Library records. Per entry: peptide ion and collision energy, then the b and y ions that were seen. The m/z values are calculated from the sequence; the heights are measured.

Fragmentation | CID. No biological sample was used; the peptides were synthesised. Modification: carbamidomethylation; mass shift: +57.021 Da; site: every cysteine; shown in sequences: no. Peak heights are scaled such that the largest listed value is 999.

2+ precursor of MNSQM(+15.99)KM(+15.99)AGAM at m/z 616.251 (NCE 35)
#1 (221.095 | 57) "y2+"
#2 (246.091 | 148) "b2+"
#3 (278.117 | 45) "y3+"
#4 (312.646 | 34) "y6++"
#5 (333.123 | 68) "b3+"
#6 (349.154 | 68) "y4+"
#7 (442.177 | 23) "b7++"
#8 (450.193 | 34) "y8++"
#9 (461.181 | 114) "b4+"
#10 (477.696 | 114) "b8++"
#11 (493.709 | 250) "y9++"
#12 (496.189 | 114) "y5+"
#13 (506.206 | 114) "b9++"
#14 (541.725 | 999) "b10++"
#15 (550.730 | 250) "y10++"
#16 (608.217 | 942) "b5+"
#17 (624.284 | 136) "y6+"
#18 (736.312 | 34) "b6+"
#19 (771.320 | 261) "y7+"
#20 (883.347 | 125) "b7+"
#21 (899.378 | 91) "y8+"
#22 (954.384 | 227) "b8+"
#23 (986.410 | 318) "y9+"
#24 (1011.406 | 91) "b9+"
#25 (1082.443 | 57) "b10+"
#26 (1100.453 | 11) "y10+"

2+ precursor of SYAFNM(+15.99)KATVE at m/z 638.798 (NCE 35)
#1 (247.129 | 338) "y2+"
#2 (251.103 | 220) "b2+"
#3 (322.140 | 264) "b3+"
#4 (348.177 | 73) "y3+"
#5 (404.697 | 44) "y7++"
#6 (419.214 | 44) "y4+"
#7 (465.213 | 29) "b8++"
#8 (469.208 | 191) "b4+"
#9 (478.231 | 118) "y8++"
#10 (513.750 | 691) "y9++"
#11 (515.737 | 426) "b9++"
#12 (547.309 | 646) "y5+"
#13 (565.271 | 676) "b10++"
#14 (583.251 | 73) "b5+"
#15 (595.282 | 73) "y10++"
#16 (694.344 | 103) "y6+"
#17 (730.286 | 147) "b6+"
#18 (808.387 | 500) "y7+"
#19 (858.381 | 88) "b7+"
#20 (929.419 | 397) "b8+"
#21 (955.455 | 382) "y8+"
#22 (1026.492 | 485) "y9+"
#23 (1030.466 | 999) "b9+"
#24 (1129.535 | 397) "b10+"

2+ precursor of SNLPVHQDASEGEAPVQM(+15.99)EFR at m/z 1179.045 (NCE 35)
#1 (648.346 | 250) "b6+"
#2 (726.324 | 100) "y5+"
#3 (776.405 | 200) "b7+"
#4 (891.432 | 699) "b8+"
#5 (922.445 | 949) "y7+"
#6 (923.905 | 500) "y16++"
#7 (962.469 | 200) "b9+"
#8 (993.482 | 599) "y8+"
#9 (1021.965 | 999) "y18++"
#10 (1049.501 | 150) "b10+"
#11 (1078.507 | 250) "y19++"
#12 (1122.525 | 200) "y9+"
#13 (1135.529 | 50) "y20++"
#14 (1235.565 | 100) "b12+"
#15 (1308.589 | 200) "y11+"
#16 (1364.608 | 599) "b13+"
#17 (1395.621 | 300) "y12+"
#18 (1435.645 | 849) "b14+"
#19 (1466.658 | 599) "y13+"
#20 (1581.685 | 400) "y14+"
#21 (1631.766 | 200) "b16+"
#22 (1709.744 | 300) "y15+"
#23 (1759.825 | 50) "b17+"
#24 (1846.802 | 200) "y16+"

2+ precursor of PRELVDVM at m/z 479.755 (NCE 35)
#1 (150.058 | 230) "y1+"
#2 (249.127 | 190) "y2+"
#3 (254.161 | 40) "b2+"
#4 (298.182 | 10) "b5++"
#5 (355.695 | 599) "b6++"
#6 (364.154 | 60) "y3+"
#7 (383.204 | 40) "b3+"
#8 (405.229 | 839) "b7++"
#9 (431.229 | 10) "y7++"
#10 (463.222 | 90) "y4+"
#11 (496.288 | 90) "b4+"
#12 (576.306 | 20) "y5+"
#13 (595.356 | 410) "b5+"
#14 (705.349 | 20) "y6+"
#15 (710.383 | 719) "b6+"
#16 (809.452 | 999) "b7+"